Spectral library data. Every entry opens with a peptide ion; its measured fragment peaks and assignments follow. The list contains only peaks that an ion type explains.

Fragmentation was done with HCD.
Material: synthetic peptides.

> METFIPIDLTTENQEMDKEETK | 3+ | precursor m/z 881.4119
(104.053, 0.21) (Imm-M)|(120.081, 0.38) (Imm-F)|(129.102, 0.42) (y1-H2O)|(147.112, 0.27) (y1)|(183.149, 0.40) (internal-IP-CO)|(211.144, 0.26) (internal-IP)|
(221.128, 0.24) (internal-TF-CO)|(233.095, 0.35) (a2)|(248.160, 0.22) (y2)|(249.123, 0.31) (internal-TF)|(261.089, 0.61) (b2)|(326.170, 0.68) (internal-PID)|
(344.127, 0.49) (b3-H2O)|(360.155, 0.18) (internal-ETF-H2O)|(362.137, 0.57) (b3)|(362.205, 0.13) (internal-TFI)|(377.197, 0.13) (y3)|(378.166, 0.18) (internal-ETF)|
(488.230, 0.15) (y4-H2O)|(491.193, 0.29) (b4-H2O)|(634.342, 0.24) (y5)|(905.902, 0.25) (y15++)|(1010.971, 1.00) (y17++)|(1067.503, 0.12) (y18++)|
(1251.568, 0.19) (y10)|(1380.592, 0.24) (y11)|(1481.621, 0.24) (y12)
How sure: 99%

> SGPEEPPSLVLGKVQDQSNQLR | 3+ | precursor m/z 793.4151
(127.087, 0.11) (internal-GP-CO)|(155.081, 0.17) (internal-GP)|(167.082, 0.15) (internal-PS-H2O)|(175.119, 0.25) (y1)|(185.092, 0.21) (internal-PS)|(186.124, 0.19) (internal-GK)|
(195.113, 0.13) (internal-PP)|(199.108, 0.47) (internal-PE-CO)|(201.122, 0.12) (internal-SL)|(224.104, 0.10) (b3-H2O)|(227.102, 0.90) (internal-PE)|(242.114, 0.20) (b3)|
(259.092, 0.12) (internal-EE)|(280.165, 0.28) (internal-PSL-H2O)|(282.145, 0.24) (internal-PPS)|(284.125, 0.16) (internal-GPE)|(298.176, 0.34) (internal-PSL)|(338.136, 0.10) (internal-PEE-H2O)|
(343.160, 0.16) (a4)|(353.145, 0.19) (b4-H2O)|(356.145, 0.66) (internal-PEE)|(371.156, 0.15) (b4)|(395.228, 0.51) (internal-PPSL)|(397.243, 0.28) (internal-PSLV)|
(494.296, 0.44) (internal-PPSLV)|(607.380, 0.25) (internal-PPSLVL)|(617.338, 0.18) (y5)|(636.834, 0.10) (y11++)|(693.373, 0.11) (y12++)|(728.371, 0.13) (y6-NH3)|
(742.912, 0.08) (y13++)|(745.394, 0.84) (y6)|(842.967, 0.09) (y15++)|(860.422, 0.36) (y7)|(891.493, 0.26) (y16++)|(931.518, 0.12) (y17-NH3++)|
(940.024, 0.81) (y17++)|(971.456, 0.13) (y8-NH3)|(988.481, 0.64) (y8)|(1087.549, 0.64) (y9)|(1215.645, 0.23) (y10)|(1255.635, 0.11) (y11-NH3)|
(1272.666, 1.00) (y11)|(1385.751, 0.75) (y12)|(1484.824, 0.27) (y13)|(1781.977, 0.10) (y16)
How sure: 98%

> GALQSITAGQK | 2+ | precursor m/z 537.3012
(101.071, 0.06) (a2)|(129.066, 0.06) (b2)|(129.102, 0.07) (y1-H2O)|(130.087, 0.03) (y1-NH3)|(147.113, 0.08) (y1)|(201.124, 0.03) (internal-SI)|
(214.155, 0.03) (a3)|(216.098, 0.03) (internal-QS)|(242.150, 0.47) (b3)|(258.145, 0.04) (y2-NH3)|(275.173, 0.03) (y2)|(311.172, 0.05) (internal-LQS-H2O)|
(329.182, 0.04) (internal-LQS)|(332.193, 0.16) (y3)|(358.172, 0.03) (internal-TAGQ)|(403.230, 0.18) (y4)|(407.725, 0.22) (y8-H2O++)|(416.731, 0.03) (y8++)|
(457.240, 0.03) (b5)|(464.271, 0.03) (y9-H2O++)|(464.759, 0.04) (y9-NH3++)|(473.275, 0.05) (y9++)|(504.278, 0.37) (y5)|(617.362, 0.22) (y6)|
(686.381, 0.04) (y7-H2O)|(687.371, 0.04) (y7-NH3)|(704.393, 1.00) (y7)|(725.382, 0.06) (b8-NH3)|(814.441, 0.09) (y8-H2O)|(815.427, 0.33) (y8-NH3)|
(832.452, 0.37) (y8)|(945.534, 0.07) (y9)
How sure: 99%

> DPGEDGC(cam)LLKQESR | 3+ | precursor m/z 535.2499
(175.119, 0.02) (y1)|(185.092, 0.27) (a2)|(213.087, 0.15) (b2)|(252.097, 0.02) (b3-H2O)|(262.151, 0.08) (y2)|(270.108, 0.06) (b3)|
(324.177, 0.03) (y5++)|(371.154, 0.02) (a4)|(380.720, 0.02) (y6++)|(391.192, 0.02) (y3)|(399.151, 0.08) (b4)|(496.908, 0.81) (y13+++)|
(514.176, 0.02) (b5)|(519.252, 0.07) (y4)|(529.247, 0.20) (p-H2O+++)|(545.787, 0.24) (y9++)|(603.301, 0.42) (y10++)|(647.349, 0.05) (y5)|
(658.816, 0.04) (y11-H2O++)|(667.822, 0.19) (y11++)|(687.328, 0.04) (y12-H2O++)|(687.822, 0.05) (y12-NH3++)|(696.332, 1.00) (y12++)|(744.861, 0.24) (y13++)
How sure: 99%